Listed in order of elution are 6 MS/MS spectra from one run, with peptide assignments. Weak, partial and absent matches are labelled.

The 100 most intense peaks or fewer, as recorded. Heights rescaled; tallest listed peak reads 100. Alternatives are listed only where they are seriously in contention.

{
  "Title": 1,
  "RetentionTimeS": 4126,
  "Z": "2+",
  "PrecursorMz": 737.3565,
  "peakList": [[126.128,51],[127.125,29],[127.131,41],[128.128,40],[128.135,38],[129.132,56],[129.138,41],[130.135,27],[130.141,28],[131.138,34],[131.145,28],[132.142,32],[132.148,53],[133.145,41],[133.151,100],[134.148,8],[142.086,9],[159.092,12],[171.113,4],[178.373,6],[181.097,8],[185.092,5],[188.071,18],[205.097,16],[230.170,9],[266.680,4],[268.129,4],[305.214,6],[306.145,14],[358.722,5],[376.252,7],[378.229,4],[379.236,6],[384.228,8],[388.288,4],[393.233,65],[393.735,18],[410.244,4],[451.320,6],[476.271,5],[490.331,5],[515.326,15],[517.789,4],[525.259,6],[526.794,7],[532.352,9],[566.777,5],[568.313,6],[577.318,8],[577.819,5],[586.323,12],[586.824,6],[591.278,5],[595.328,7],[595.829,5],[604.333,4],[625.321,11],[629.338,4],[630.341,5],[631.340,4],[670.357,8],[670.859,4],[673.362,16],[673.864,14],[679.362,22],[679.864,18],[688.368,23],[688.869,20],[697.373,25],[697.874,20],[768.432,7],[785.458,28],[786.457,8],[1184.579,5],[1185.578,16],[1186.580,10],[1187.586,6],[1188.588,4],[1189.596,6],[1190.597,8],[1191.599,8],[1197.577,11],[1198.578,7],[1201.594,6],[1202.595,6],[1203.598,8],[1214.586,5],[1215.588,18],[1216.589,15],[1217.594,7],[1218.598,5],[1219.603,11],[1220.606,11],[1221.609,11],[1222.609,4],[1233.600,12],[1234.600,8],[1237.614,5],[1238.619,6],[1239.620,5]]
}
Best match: [TMTpro]-ARPSS[Phospho]PSTTW 0.99
Share of listed intensity explained: 63% | Cleavages seen: 5 of 9
Identified fragments: 205.097 y1, 306.145 y2, 591.278 y5, 376.252 b1, 532.352 b2, 515.326 b2-NH3, 785.458 b5-H3PO4, 393.233 b5-H3PO4 2+, 525.259 b7-H2O 2+, 586.323 b9-H3PO4 2+, 688.368 parent-H3PO4 2+, 159.092 imm W, 305.214 whole tag, 126.128 reporter ion, 127.125 reporter ion, 127.131 reporter ion, 128.128 reporter ion, 128.135 reporter ion, 129.132 reporter ion, 129.138 reporter ion, 130.135 reporter ion, 130.141 reporter ion, 131.138 reporter ion, 131.145 reporter ion, 132.142 reporter ion, 132.148 reporter ion, 133.145 reporter ion, 133.151 reporter ion, 134.148 reporter ion, 393.735 b5-H3PO4 2+ 13C, 586.824 b9-H3PO4 2+ 13C, 688.869 parent-H3PO4 2+ 13C, 786.457 b5-H3PO4 13C

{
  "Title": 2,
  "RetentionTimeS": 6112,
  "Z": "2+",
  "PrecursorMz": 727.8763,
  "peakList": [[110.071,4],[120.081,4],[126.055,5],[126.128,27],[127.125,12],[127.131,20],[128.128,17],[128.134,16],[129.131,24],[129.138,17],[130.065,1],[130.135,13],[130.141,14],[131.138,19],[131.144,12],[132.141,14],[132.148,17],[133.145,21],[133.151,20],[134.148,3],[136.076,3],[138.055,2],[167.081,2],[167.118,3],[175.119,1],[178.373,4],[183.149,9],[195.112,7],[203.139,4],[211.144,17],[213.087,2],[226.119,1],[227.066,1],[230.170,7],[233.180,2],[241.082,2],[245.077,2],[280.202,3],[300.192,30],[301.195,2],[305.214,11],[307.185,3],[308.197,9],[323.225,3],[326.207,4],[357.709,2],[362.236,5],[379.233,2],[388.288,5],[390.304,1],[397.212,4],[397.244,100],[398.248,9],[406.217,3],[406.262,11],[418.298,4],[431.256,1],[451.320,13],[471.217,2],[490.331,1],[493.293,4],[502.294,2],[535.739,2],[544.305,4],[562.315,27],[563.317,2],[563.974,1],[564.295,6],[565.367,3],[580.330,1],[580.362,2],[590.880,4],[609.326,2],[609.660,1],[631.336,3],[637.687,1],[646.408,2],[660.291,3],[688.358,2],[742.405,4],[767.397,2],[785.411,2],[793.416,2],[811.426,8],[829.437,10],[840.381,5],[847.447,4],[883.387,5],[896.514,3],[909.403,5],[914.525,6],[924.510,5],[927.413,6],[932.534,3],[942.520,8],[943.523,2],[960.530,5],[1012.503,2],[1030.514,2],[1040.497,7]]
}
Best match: [TMTpro]-TSS[Phospho]PTSLPPLA 0.95
Share of listed intensity explained: 73% | Cleavages seen: 6 of 10
Identified fragments: 203.139 y2, 300.192 y3, 397.244 y4, 406.262 b1, 493.293 b2, 660.291 b3, 379.233 y4-H2O, 562.315 b3-H3PO4, 840.381 b5-H2O, 847.447 b6-H3PO4, 927.413 b6-H2O, 960.530 b7-H3PO4, 1040.497 b7-H2O, 167.118 int(PP-CO), 183.149 int(LP-CO), 195.112 int(PP), 211.144 int(LP), 308.197 int(LPP), 305.214 whole tag, 126.128 reporter ion, 127.125 reporter ion, 127.131 reporter ion, 128.128 reporter ion, 128.134 reporter ion, 129.131 reporter ion, 129.138 reporter ion, 130.135 reporter ion, 130.141 reporter ion, 131.138 reporter ion, 131.144 reporter ion, 132.141 reporter ion, 132.148 reporter ion, 133.145 reporter ion, 133.151 reporter ion, 134.148 reporter ion, 301.195 y3 13C, 398.248 y4 13C, 563.317 b3-H3PO4 13C

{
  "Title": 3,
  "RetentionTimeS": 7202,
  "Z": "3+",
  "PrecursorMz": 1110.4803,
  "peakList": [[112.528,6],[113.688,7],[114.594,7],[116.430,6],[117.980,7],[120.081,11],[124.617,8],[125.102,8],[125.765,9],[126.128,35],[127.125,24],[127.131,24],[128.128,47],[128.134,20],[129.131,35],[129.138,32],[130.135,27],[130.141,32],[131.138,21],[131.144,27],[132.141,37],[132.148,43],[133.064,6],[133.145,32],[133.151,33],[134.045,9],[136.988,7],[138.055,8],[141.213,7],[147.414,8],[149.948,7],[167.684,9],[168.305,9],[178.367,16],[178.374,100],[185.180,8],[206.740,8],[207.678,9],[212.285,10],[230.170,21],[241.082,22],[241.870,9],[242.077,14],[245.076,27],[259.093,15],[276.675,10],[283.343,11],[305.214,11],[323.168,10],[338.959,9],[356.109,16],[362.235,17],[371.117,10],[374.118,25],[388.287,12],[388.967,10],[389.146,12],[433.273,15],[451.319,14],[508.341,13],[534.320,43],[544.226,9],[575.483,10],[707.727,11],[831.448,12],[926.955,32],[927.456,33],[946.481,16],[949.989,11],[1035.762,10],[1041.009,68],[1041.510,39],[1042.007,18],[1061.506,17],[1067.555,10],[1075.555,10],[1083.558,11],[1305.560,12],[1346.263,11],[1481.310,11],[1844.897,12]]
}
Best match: [TMTpro]-GATPAEDDEDK[TMTpro]DIDLFGS[Phospho]DEEEED 0.90
Share of listed intensity explained: 58% | Cleavages seen: 8 of 23
Identified fragments: 362.235 b1, 433.273 b2, 534.320 b3, 831.448 b6, 946.481 b7, 1061.506 b8, 926.955 b12 2+, 1041.009 b14 2+, 245.076 y2-H2O, 374.118 y3-H2O, 120.081 imm F, 305.214 whole tag, 126.128 reporter ion, 127.125 reporter ion, 127.131 reporter ion, 128.128 reporter ion, 128.134 reporter ion, 129.131 reporter ion, 129.138 reporter ion, 130.135 reporter ion, 130.141 reporter ion, 131.138 reporter ion, 131.144 reporter ion, 132.141 reporter ion, 132.148 reporter ion, 133.145 reporter ion, 133.151 reporter ion, 927.456 b12 2+ 13C, 1041.510 b14 2+ 13C, 1042.007 b14 2+ 13C2

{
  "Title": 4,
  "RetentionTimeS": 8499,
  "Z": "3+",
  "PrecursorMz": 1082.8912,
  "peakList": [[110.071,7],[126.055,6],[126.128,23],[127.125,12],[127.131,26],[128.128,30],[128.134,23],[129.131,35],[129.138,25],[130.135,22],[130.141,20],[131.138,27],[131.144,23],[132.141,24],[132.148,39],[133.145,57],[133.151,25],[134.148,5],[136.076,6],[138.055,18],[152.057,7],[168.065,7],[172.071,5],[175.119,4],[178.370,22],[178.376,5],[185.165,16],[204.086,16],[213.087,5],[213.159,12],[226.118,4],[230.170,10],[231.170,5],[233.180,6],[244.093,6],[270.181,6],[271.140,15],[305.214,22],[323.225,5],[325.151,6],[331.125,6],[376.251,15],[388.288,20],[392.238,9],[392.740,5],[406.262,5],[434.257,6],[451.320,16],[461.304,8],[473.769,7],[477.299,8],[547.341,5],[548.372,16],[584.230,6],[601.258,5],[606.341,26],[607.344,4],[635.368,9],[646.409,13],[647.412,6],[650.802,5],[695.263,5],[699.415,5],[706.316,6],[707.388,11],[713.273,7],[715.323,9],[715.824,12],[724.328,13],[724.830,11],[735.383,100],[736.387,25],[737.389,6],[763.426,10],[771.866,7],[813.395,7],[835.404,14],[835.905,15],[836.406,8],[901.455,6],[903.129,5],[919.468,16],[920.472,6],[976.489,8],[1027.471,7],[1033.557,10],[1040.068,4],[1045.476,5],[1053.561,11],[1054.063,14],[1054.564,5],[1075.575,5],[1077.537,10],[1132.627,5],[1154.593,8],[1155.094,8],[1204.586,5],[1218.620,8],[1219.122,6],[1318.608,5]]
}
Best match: [TMTpro]-ATEEPSGTGS[Phospho]DELIK[TMTpro]SDQVNGVLVL 0.95
Share of listed intensity explained: 64% | Cleavages seen: 8 of 24
Identified fragments: 231.170 y2, 376.251 b1, 477.299 b2, 606.341 b3, 735.383 b4, 919.468 b6, 976.489 b7, 1077.537 b8, 213.159 y2-H2O, 901.455 b6-H2O, 1318.608 b11-H3PO4, 1053.561 b15-H3PO4 2+, 1154.593 b17-H3PO4 2+, 1218.620 b18-H3PO4 2+, 707.388 a4, 270.181 int(GVL), 271.140 int(VNG), 331.125 int(SDQ), 635.368 int(K[TMTpro]SD), 763.426 int(K[TMTpro]SDQ), 305.214 whole tag, 126.128 reporter ion, 127.125 reporter ion, 127.131 reporter ion, 128.128 reporter ion, 128.134 reporter ion, 129.131 reporter ion, 129.138 reporter ion, 130.135 reporter ion, 130.141 reporter ion, 131.138 reporter ion, 131.144 reporter ion, 132.141 reporter ion, 132.148 reporter ion, 133.145 reporter ion, 133.151 reporter ion, 134.148 reporter ion, 607.344 b3 13C, 736.387 b4 13C, 737.389 b4 13C2, 920.472 b6 13C, 1054.063 b15-H3PO4 2+ 13C, 1054.564 b15-H3PO4 2+ 13C2, 1155.094 b17-H3PO4 2+ 13C, 1219.122 b18-H3PO4 2+ 13C

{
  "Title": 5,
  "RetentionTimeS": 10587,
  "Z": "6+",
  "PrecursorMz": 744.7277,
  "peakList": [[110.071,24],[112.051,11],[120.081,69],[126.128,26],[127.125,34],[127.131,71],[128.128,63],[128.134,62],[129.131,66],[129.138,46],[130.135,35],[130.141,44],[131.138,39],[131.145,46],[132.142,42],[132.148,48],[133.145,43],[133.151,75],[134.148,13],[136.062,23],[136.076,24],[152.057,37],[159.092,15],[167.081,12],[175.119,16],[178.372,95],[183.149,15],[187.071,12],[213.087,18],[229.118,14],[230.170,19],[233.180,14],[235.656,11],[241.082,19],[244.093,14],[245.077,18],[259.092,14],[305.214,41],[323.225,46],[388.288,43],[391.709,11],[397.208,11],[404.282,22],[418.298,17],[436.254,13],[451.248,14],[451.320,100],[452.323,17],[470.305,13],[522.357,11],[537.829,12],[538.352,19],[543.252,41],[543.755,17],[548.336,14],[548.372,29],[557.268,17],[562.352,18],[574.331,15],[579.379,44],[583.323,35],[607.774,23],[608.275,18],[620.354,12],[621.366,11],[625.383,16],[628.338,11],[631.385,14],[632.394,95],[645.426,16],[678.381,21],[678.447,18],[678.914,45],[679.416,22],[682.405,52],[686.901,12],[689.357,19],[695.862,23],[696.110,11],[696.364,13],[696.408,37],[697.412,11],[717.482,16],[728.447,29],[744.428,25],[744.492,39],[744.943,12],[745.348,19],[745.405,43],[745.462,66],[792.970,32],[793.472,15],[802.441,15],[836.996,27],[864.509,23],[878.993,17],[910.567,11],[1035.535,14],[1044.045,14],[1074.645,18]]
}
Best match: [TMTpro]-MFILDK[TMTpro]VEGDTC[Carbamidomethyl]SLNEFSITGSTYAPIGEVQK[TMTpro] picked at isotope +1 0.85
Share of listed intensity explained: 51% | Cleavages seen: 12 of 31
Identified fragments: 451.320 y1, 579.379 y2, 678.447 y3, 864.509 y5, 1074.645 y7, 537.829 y7 2+, 436.254 b1, 583.323 b2, 696.408 b3, 678.914 b6 2+, 728.447 b7 2+, 792.970 b8 2+, 878.993 b10 2+, 562.352 y2-NH3, 1044.045 b13-H2O 2+, 397.208 int(PIGE), 120.081 imm F, 136.076 imm Y, 305.214 whole tag, 126.128 reporter ion, 127.125 reporter ion, 127.131 reporter ion, 128.128 reporter ion, 128.134 reporter ion, 129.131 reporter ion, 129.138 reporter ion, 130.135 reporter ion, 130.141 reporter ion, 131.138 reporter ion, 131.145 reporter ion, 132.142 reporter ion, 132.148 reporter ion, 133.145 reporter ion, 133.151 reporter ion, 134.148 reporter ion, 452.323 y1 13C, 679.416 b6 2+ 13C, 697.412 b3 13C, 793.472 b8 2+ 13C

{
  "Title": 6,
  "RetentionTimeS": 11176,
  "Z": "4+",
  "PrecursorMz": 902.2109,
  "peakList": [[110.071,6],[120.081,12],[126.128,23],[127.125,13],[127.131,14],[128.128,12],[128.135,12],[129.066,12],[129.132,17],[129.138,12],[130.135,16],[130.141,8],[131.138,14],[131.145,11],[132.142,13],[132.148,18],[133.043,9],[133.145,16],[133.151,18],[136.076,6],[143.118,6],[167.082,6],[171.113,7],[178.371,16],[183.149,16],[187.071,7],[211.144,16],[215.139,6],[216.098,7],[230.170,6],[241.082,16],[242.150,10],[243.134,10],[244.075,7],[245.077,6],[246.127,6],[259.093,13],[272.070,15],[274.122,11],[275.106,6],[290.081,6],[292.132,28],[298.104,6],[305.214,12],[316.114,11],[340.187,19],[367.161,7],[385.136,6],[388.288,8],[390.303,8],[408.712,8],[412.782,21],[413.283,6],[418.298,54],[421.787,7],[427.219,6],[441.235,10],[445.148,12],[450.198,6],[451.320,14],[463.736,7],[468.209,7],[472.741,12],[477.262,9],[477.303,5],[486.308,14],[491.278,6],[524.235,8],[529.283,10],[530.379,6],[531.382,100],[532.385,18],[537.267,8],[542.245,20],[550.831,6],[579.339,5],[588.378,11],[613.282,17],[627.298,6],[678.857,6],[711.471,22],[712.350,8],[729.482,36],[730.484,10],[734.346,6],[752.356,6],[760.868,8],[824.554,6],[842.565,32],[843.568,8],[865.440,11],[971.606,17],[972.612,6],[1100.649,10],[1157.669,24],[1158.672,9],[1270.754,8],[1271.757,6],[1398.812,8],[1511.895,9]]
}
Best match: [TMTpro]-IIPTLEEGLQLPS[Phospho]PTATSQLPLESDAVEC[Carbamidomethyl]L 0.50 or [TMTpro]-IIPTLEEGLQLPSPTATSQLPLES[Phospho]DAVEC[Carbamidomethyl]L 0.15 or [TMTpro]-IIPTLEEGLQLPSPTATS[Phospho]QLPLESDAVEC[Carbamidomethyl]L 0.10 or [TMTpro]-IIPTLEEGLQLPSPTAT[Phospho]SQLPLESDAVEC[Carbamidomethyl]L 0.05
Identified fragments for the leading candidate: 292.132 y2, 418.298 b1, 531.382 b2, 729.482 b4, 842.565 b5, 971.606 b6, 1100.649 b7, 1157.669 b8, 1270.754 b9, 1398.812 b10, 1511.895 b11, 274.122 y2-H2O, 711.471 b4-H2O, 824.554 b5-H2O, 390.303 a1, 298.104 int(EEG-H2O), 316.114 int(EEG), 340.187 int(PLE), 427.219 int(PLES), 441.235 int(PTLE), 542.245 int(PLESD), 613.282 int(PLESDA), 627.298 int(PTLEEG), 133.043 imm C(cam), 305.214 whole tag, 126.128 reporter ion, 127.125 reporter ion, 127.131 reporter ion, 128.128 reporter ion, 128.135 reporter ion, 129.132 reporter ion, 129.138 reporter ion, 130.135 reporter ion, 130.141 reporter ion, 131.138 reporter ion, 131.145 reporter ion, 132.142 reporter ion, 132.148 reporter ion, 133.145 reporter ion, 133.151 reporter ion, 532.385 b2 13C, 730.484 b4 13C, 843.568 b5 13C, 972.612 b6 13C, 1158.672 b8 13C, 1271.757 b9 13C

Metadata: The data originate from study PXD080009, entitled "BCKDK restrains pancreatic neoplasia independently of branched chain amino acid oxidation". The sample was sourced from Mus musculus. Mouse pancreas tissue from a KRAS G12D PanIN model was analysed to study the role of BCKDK and BCKDH complex loss in pancreatic neoplasia. Phosphopeptides were enriched and quantified with TMT 16-plex labelling. Pancreas ground under liquid nitrogen, lysed with SDC, S-trap tryptic digestion, TMTpro 16-plex labelling, Fe-NTA phosphopeptide enrichment, nanoLC Orbitrap Fusion Lumos with FAIMS, DDA hrMS2. Sample conditions: material: pancreas tissue; extract: phosphopeptide enrichment (Fe-NTA). Proteolysis: trypsin. MS instrument: Orbitrap Fusion Lumos | fragmentation: HCD.